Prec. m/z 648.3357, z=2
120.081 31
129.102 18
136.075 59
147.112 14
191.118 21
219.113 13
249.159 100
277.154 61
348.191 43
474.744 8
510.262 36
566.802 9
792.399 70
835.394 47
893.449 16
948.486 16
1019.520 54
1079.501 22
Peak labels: 147.112 [y1 +K], 835.394 [y7], 948.486 [y8 +L], 474.744 [y8²⁺], 1019.520 [y9 +A], 510.262 [y9²⁺], 566.802 [y10²⁺ +L], 277.154 [b2 +YL], 348.191 [b3 +A], 129.102 [y1-H2O], 249.159 [a2], 136.075 [Y immonium]
Best candidate: YLALGMKNEEK
P(correct): 85%
Also possible: YIALGMKNEEK, 15%
Leucine and isoleucine cannot be told apart here.
Monoisotopic mass: 1294.6591 Da; Precursor error: -1.8 ppm; Matched intensity: 73%; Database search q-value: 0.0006; Protein match: DUF1329 domain-containing protein (PP_0766, Q88PT2); Residues: 419-429; Organism: Pseudomonas putida

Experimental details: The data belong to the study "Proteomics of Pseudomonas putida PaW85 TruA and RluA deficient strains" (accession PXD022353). The biological material was derived from Pseudomonas putida KT2440. Recorded for this sample: strain: PaW85 (KT2440 isogenic); material: whole cells; genotype: rluA deletion; medium: M9 glucose + casamino acids; time: mid-log phase. The peptides result from digestion with trypsin. These spectra were measured on LTQ Orbitrap XL.